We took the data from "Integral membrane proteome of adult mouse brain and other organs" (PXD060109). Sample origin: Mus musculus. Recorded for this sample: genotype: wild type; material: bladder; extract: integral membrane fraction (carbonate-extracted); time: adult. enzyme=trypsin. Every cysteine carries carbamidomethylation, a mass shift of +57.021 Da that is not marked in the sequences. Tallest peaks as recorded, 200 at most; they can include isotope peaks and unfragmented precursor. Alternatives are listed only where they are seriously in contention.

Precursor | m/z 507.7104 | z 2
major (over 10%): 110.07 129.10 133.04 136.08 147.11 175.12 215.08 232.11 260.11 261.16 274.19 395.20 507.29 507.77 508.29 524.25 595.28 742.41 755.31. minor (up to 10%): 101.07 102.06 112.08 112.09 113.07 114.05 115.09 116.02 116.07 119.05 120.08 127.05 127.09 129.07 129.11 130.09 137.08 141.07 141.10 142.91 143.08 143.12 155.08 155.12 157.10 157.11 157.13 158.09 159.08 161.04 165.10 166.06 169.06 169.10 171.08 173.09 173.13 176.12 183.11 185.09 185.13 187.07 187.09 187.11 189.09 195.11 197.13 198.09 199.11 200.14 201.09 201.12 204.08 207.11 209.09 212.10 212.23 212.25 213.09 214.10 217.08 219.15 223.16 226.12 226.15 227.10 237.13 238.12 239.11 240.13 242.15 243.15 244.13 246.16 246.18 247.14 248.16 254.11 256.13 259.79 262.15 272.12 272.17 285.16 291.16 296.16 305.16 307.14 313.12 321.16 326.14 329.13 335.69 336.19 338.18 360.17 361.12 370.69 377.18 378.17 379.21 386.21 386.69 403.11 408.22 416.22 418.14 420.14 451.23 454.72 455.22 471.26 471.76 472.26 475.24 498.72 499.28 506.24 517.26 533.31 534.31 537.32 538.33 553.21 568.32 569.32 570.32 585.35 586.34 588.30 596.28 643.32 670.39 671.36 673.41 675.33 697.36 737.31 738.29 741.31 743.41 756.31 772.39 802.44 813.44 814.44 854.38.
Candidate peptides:
* CVCAEGYR: 0.99
Precursor mass error: +0.4 ppm; Backbone bonds with an ion: 7 of 7; From protein: Protein disulfide isomerase Creld1 (Creld1, Q91XD7); Residues: 330-337; Measured neutral mass: 1013.406 Da
Fragment ions:
| m/z | ion |
|---|---|
| 102.06 | imm E |
| 112.09 | imm R-NH3 |
| 129.11 | imm R |
| 133.04 | a1 |
| 136.08 | imm Y |
| 137.08 | imm Y isotope |
| 157.11 | y1-H2O |
| 158.09 | y1-NH3 |
| 159.08 | EG-CO internal |
| 169.06 | EG-H2O internal |
| 173.09 | AE-CO internal |
| 175.12 | y1 |
| 176.12 | y1 isotope |
| 187.07 | EG internal |
| 201.09 | AE internal |
| 232.11 | a2 |
| 254.11 | y4-NH3++ |
| 260.11 | b2 |
| 321.16 | y2-NH3 |
| 338.18 | y2 |
| 361.12 | CAE internal |
| 395.20 | y3 |
| 418.14 | CAEG internal |
| 420.14 | b3 |
| 506.24 | y4-H2O |
| 524.25 | y4 |
| 595.28 | y5 |
| 596.28 | y5 isotope |
| 737.31 | y6-H2O |
| 738.29 | y6-NH3 |
| 755.31 | y6 |
| 756.31 | y6 isotope |
| 854.38 | y7 |